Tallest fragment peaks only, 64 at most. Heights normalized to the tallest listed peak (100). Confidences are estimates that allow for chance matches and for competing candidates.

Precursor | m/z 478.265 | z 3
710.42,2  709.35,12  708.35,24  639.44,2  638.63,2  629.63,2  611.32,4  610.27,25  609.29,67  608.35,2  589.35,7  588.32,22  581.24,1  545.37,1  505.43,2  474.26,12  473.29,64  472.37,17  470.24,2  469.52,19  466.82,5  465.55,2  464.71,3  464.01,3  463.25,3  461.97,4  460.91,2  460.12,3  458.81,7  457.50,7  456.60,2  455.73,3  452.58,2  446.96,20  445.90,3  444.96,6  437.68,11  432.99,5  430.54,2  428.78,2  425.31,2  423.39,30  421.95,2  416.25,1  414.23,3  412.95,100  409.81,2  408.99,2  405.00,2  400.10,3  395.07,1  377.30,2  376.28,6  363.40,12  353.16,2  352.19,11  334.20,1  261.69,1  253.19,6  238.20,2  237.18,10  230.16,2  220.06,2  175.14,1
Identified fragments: 376.28 y(1) +K[TMT6plex], 473.29 y(2) +P, 237.18 y(2)(2+), 588.32 y(3) +D, 363.40 y(4)(2+) +H, 412.95 y(5)(2+) +V, 609.29 b(3) +[TMT6plex]-TYD, 708.35 b(4) +V, 423.39 b(5)(2+) +H, 377.30 y(1)+i, 474.26 y(2)+i, 589.35 y(3)+i, 610.27 b(3)+i, 709.35 b(4)+i
Potential peptides:
1. [TMT6plex]-TYDVHDPK[TMT6plex] (0.99)
Mods: a TMT 6/10/11-plex tag on the N-terminus and a TMT 6/10/11-plex tag on K8; Bond coverage: 5 of 7; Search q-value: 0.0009; Protein: Protein odr-4 homolog (Odr4, A0A8I6AVP7); Location: 151-158; Neutral mass: 1431.773 Da

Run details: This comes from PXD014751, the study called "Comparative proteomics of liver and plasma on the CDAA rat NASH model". Sample from Rattus norvegicus. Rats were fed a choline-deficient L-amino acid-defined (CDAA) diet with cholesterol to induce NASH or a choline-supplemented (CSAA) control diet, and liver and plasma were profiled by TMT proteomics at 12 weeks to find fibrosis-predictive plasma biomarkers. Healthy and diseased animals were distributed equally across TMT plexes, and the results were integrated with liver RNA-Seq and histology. Recorded for this sample: strain: Han Wistar (RjHan:WI); time: 12 weeks on diet; diet: CDAA and CSAA animals mixed in one TMT plex. Digestion enzyme: trypsin. Measured on Orbitrap Fusion Lumos (CID). Expect fragment mass errors of up to 0.5 m/z.